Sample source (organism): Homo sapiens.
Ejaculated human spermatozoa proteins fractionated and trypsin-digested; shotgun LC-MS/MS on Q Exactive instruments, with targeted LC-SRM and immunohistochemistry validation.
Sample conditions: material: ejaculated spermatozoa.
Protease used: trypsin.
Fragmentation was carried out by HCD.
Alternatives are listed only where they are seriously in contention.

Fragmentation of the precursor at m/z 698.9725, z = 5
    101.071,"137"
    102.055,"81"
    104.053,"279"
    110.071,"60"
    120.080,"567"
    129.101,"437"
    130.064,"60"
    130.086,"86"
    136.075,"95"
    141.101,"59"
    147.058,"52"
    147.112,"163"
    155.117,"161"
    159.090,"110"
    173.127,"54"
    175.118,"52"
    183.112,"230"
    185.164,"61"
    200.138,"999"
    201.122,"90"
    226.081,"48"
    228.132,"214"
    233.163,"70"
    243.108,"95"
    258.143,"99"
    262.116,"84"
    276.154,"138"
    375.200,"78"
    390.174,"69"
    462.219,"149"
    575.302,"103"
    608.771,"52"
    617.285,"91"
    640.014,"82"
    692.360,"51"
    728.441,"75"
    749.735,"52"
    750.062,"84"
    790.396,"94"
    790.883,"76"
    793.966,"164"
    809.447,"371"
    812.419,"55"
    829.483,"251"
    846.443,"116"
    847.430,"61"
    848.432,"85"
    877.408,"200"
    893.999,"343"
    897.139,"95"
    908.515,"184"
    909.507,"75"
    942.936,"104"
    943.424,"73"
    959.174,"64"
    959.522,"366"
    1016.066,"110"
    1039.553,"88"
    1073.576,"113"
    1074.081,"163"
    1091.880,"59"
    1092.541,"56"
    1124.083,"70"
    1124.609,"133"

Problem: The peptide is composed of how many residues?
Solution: 30 amino acid residues.

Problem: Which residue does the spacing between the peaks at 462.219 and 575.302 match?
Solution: The observed gap, 113.083, agrees with the residue mass of leucine or isoleucine (L/I), 113.084.

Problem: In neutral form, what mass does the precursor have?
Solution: 3489.826 Da, calculated as (m/z − 1.00728) × 5.

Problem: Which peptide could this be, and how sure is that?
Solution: NLFNQWKQNATDIMEAMLKRLVSALIGEEK
How sure: 99%

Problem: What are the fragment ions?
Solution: y1 = 147.112, y2 = 276.154, y4 = 462.219, y5 = 575.302, y8 = 846.443, y13 2+ = 728.441, y14 2+ = 793.966, y15 2+ = 829.483, y16 2+ = 893.999, y17 2+ = 959.522, y17 3+ = 640.014, y18 2+ = 1016.066, y19 2+ = 1073.576, y20 3+ = 749.735, y27 3+ = 1039.553, b2 = 228.132, b3 = 375.200, y1-H2O = 129.101, y1-NH3 = 130.086, y2-H2O = 258.143, a2 = 200.138, NQ internal = 243.108, FN internal = 262.116, FNQ internal = 390.174, imm Q = 101.071, imm E = 102.055, imm M = 104.053, imm F = 120.080, imm W = 159.090, y20 3+ M+1 = 750.062, y19 2+ M+1 = 1074.081